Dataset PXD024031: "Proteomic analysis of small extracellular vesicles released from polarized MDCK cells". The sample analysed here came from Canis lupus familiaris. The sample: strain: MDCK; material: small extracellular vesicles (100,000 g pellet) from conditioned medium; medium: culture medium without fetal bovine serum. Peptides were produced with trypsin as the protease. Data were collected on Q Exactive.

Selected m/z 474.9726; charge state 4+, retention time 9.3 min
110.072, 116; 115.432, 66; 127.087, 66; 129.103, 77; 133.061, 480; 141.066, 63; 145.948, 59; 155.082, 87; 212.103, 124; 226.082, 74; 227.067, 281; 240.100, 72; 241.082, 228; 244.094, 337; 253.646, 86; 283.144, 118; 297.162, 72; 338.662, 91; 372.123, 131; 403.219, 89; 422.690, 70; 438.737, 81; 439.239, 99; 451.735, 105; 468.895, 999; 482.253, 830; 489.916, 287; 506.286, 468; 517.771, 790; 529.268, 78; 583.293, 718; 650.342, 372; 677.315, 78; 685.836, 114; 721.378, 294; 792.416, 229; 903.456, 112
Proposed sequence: DQEGPGQQHQAAGSPRPH (prob. 99%)
PTMs: none
Monoisotopic mass: 1895.8623 Da
Precursor error: -0.5 ppm
Bond coverage: 9 of 17
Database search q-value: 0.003
Protein match: Laminin subunit alpha-5 (LAMA5, A0A8C0Z4K3)
Taxon: Canis lupus
Cleavage: one end was not made by the enzyme
Peak annotations:
110.072, 116 (imm H); 115.432, 66 (unknown); 127.087, 66 (unknown); 129.103, 77 (unknown); 133.061, 480 (unknown); 141.066, 63 (unknown); 145.948, 59 (unknown); 155.082, 87 (unknown); 212.103, 124 (internal GPG); 226.082, 74 (b2-H2O+); 227.067, 281 (b2-NH3+); 240.100, 72 (unknown); 241.082, 228 (unknown); 244.094, 337 (b2+); 253.646, 86 (y4++); 283.144, 118 (internal PGQ); 297.162, 72 (y5++); 338.662, 91 (unknown); 372.123, 131 (unknown); 403.219, 89 (unknown); 422.690, 70 (unknown); 438.737, 81 (unknown); 439.239, 99 (unknown); 451.735, 105 (y9-H2O++); 468.895, 999 (unknown); 482.253, 830 (unknown); 489.916, 287 (y14+++); 506.286, 468 (y4+); 517.771, 790 (unknown); 529.268, 78 (y10++); 583.293, 718 (unknown); 650.342, 372 (y6+); 677.315, 78 (y13-NH3++); 685.836, 114 (y13++); 721.378, 294 (y7+); 792.416, 229 (y8+); 903.456, 112 (y9-NH3+)